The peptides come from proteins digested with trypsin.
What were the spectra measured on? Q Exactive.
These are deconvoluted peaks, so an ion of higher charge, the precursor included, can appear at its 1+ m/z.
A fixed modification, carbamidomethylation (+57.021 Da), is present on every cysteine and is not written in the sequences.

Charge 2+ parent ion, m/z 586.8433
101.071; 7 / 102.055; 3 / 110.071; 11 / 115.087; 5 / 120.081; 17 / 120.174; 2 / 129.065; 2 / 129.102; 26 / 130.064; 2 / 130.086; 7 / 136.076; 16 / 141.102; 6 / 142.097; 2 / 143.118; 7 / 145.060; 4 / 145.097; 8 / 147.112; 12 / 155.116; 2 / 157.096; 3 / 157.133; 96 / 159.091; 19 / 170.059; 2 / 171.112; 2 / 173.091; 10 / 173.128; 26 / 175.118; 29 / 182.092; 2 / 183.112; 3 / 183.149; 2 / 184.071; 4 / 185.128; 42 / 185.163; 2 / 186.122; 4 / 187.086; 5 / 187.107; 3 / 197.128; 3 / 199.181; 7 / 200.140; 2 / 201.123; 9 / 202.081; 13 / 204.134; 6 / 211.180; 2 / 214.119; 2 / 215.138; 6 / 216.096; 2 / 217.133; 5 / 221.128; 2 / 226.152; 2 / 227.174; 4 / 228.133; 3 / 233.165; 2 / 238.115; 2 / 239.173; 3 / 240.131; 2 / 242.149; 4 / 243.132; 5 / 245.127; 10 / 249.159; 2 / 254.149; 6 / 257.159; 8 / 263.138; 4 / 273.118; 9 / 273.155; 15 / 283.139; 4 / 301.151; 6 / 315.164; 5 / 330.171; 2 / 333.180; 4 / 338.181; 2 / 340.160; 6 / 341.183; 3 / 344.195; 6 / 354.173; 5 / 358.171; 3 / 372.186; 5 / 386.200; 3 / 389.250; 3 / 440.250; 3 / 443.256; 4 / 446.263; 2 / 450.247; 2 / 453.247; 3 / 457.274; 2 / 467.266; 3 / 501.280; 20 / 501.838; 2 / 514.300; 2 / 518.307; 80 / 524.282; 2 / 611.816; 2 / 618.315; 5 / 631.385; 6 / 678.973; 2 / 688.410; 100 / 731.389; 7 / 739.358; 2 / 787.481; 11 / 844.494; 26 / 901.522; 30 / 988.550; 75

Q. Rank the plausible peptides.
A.
1) ALSGGVGIPFVR (0.99)

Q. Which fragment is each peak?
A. 120.081 is imm(F), 129.102 is int(GV-CO), 143.118 is int(GI-CO), 145.060 is int(SG), 157.096 is int(GV), 157.133 is a2+, 171.112 is int(GI), 173.128 is int(LS-CO), 175.118 is y1+, 183.112 is int(LS-H2O), 184.071 is int(SGG-H2O), 185.128 is b2+, 201.123 is int(LS), 202.081 is int(SGG), 214.119 is int(GGV), 217.133 is int(PF-CO), 245.127 is int(PF), 254.149 is b3-H2O+, 257.159 is y2-NH3+, 301.151 is int(SGGV), 315.164 is int(LSGG), 344.195 is int(PFV), 386.200 is b5+, 501.280 is y4-NH3+, 518.307 is y4+, 524.282 is b7-H2O+, 631.385 is y5+, 688.410 is y6+, 787.481 is y7+, 844.494 is y8+, 901.522 is y9+, 988.550 is y10+